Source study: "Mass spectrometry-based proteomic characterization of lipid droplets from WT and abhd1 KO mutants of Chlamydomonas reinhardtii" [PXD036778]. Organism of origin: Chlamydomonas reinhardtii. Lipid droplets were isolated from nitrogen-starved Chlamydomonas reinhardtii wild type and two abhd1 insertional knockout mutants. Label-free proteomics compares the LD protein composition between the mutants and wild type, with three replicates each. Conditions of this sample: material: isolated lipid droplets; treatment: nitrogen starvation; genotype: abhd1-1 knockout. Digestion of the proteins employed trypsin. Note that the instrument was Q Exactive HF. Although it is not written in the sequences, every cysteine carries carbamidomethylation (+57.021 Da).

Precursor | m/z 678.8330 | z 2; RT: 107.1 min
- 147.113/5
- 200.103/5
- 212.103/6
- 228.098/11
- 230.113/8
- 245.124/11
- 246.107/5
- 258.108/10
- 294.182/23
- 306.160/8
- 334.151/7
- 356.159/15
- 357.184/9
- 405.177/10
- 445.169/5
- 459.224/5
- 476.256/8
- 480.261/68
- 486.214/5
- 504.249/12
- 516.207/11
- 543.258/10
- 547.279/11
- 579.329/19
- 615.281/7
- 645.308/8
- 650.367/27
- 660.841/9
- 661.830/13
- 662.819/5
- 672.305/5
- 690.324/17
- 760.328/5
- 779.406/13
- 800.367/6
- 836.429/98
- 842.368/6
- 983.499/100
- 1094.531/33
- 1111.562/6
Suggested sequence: SGTQFGEAVWFK
Probability correct: 0.99
Modifications: none | Elemental formula: C64H89N15O18 | Precursor error: +0.3 ppm | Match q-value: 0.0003 | Residues whose order the peaks leave open: S1-T3
Ion assignments: y8 at 983.499, y7 at 836.429, y3 at 480.261, y9-NH3 at 1094.531, y5 at 650.367, y2 at 294.182, y4 at 579.329, b4-H2O at 356.159, y6 at 779.406, y9-H2O^2 at 547.279, b3-H2O at 228.098, int(FGEA) at 405.177, int(GEA) at 258.108, int(TQ) at 230.113, y9 at 1111.562, int(TQ-H2O) at 212.103, y1 at 147.113, b3 at 246.107, b8-H2O at 760.328